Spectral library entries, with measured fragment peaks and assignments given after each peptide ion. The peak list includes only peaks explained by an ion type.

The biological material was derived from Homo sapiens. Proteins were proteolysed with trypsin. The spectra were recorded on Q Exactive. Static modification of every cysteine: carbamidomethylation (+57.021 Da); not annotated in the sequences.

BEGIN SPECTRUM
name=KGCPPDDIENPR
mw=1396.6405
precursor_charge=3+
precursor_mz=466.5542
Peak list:
169.097		85 = b2-NH3
175.119		215 = y1
255.145		146 = y2-NH3
272.171		221 = y2
346.154		175 = b3
386.214		341 = y3
425.166		262 = internal PPDD
443.202		149 = b4
497.243		162 = y4-H2O
515.256		999 = y4
628.341		144 = y5
655.284		113 = b6
743.365		172 = y6
770.311		720 = b7
1052.500		62 = y9
END SPECTRUM
Chance of being right: 0.99